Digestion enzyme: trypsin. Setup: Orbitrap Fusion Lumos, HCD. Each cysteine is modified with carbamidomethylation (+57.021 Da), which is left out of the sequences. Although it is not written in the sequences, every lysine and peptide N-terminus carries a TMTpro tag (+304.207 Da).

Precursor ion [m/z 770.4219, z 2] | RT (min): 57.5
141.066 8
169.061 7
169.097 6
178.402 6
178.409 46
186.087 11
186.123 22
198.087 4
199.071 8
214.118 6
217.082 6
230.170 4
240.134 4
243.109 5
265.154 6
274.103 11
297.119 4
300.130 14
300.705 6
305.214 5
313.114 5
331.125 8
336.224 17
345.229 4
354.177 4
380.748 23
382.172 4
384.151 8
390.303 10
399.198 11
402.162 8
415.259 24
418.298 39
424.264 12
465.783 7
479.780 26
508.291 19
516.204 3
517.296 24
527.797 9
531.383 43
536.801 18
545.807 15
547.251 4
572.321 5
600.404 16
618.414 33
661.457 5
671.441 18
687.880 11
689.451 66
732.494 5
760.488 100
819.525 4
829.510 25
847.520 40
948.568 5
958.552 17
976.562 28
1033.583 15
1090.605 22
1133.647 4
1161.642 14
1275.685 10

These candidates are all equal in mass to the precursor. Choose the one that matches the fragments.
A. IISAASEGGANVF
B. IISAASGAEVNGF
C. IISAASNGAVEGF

IISAASEGGANVF (A).

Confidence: very high
Identified fragments: 186.087 is internal AN | 186.123 is internal NV-CO | 199.071 is internal SE-H2O | 214.118 is internal NV | 217.082 is internal SE | 243.109 is internal GAN | 265.154 is y2 | 274.103 is internal SEG | 300.130 is internal GGAN | 305.214 is cleaved tag | 331.125 is internal SEGG | 390.303 is a1 | 418.298 is b1 | 531.383 is b2 | 547.251 is y6-NH3 | 600.404 is b3-H2O | 618.414 is b3 | 661.457 is a4 | 671.441 is b4-H2O | 689.451 is b4 | 732.494 is a5 | 760.488 is b5 | 819.525 is a6 | 829.510 is b6-H2O | 847.520 is b6 | 948.568 is a7 | 958.552 is b7-H2O | 976.562 is b7 | 1033.583 is b8 | 1090.605 is b9 | 1133.647 is a10 | 1161.642 is b10 | 1275.685 is b11